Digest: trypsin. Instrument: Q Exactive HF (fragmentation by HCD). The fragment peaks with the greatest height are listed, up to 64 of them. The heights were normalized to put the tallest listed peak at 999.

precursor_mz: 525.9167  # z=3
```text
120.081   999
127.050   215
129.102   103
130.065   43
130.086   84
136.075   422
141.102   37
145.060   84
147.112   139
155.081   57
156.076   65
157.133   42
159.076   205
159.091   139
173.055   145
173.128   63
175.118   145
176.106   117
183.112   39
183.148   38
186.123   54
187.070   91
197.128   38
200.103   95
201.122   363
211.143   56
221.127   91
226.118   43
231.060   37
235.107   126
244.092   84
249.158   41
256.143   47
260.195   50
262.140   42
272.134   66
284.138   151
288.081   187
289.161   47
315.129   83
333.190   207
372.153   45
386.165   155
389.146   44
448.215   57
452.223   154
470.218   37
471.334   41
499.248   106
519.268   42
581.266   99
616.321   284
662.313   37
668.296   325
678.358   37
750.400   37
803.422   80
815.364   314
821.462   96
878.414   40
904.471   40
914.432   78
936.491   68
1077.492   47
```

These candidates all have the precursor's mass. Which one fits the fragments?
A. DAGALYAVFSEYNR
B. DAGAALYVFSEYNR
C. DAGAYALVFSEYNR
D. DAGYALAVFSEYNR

Answer: B
Number of matched b and y ions: 11 for A, 14 for B, 11 for C and 10 for D.

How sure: confident, 99%
Identified fragments:
120.08 → Imm-F
136.08 → Imm-Y
668.30 → y5
815.36 → y6
159.08 → a2
386.17 → b5
452.22 → y3
175.12 → y1
235.11 → int FS
499.25 → b6
581.27 → y4
200.10 → int AGA
187.07 → b2
244.09 → b3
315.13 → b4
914.43 → y7
272.13 → y2-NH3
1077.49 → y8
289.16 → y2
662.31 → b7
Looks chimeric with: GDDFPWWK, 2+, precursor 525.73. Ions: y1 147.11, b2 173.06, b3 288.08, y2 333.19, y3 519.27, y4 616.32, y6 878.41